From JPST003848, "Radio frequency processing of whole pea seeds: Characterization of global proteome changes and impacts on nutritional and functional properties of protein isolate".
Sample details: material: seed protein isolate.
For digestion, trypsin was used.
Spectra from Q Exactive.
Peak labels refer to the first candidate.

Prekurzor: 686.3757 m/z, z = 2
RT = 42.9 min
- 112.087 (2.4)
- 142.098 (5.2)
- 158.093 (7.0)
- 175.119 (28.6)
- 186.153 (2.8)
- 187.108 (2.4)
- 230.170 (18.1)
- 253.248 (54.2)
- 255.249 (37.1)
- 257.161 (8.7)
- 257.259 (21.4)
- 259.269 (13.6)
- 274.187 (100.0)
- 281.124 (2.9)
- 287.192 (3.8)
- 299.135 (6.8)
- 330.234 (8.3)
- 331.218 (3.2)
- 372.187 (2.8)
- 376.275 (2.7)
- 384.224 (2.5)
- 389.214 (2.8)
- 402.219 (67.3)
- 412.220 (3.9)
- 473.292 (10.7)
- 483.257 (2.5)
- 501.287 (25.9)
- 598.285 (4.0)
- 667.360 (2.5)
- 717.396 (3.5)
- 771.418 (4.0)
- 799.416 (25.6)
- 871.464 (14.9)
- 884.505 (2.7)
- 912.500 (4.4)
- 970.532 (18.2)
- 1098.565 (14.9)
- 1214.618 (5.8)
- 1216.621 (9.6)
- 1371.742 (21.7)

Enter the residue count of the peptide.
The peptide has 11 residues.

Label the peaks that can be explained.
175.119 → y_1
274.187 → y_2
389.214 → y_3
871.464 → y_8
970.532 → y_9
287.192 → b_1
402.219 → b_2
501.287 → b_3
799.416 → b_6
912.500 → b_7
1098.565 → b_9
158.093 → y_1-NH3
257.161 → y_2-NH3
372.187 → y_3-NH3
667.360 → b_5-H2O
473.292 → a_3
771.418 → a_6
884.505 → a_7
1371.742 → prec
281.124 → internal-PSN-H2O
299.135 → internal-PSN
412.220 → internal-PSNL
483.257 → internal-PSNLA
598.285 → internal-PSNLAD
112.087 → Imm-R-NH3
230.170 → cleaved tag

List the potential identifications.
(+229.16)-GDVPSNLADVR [0.99]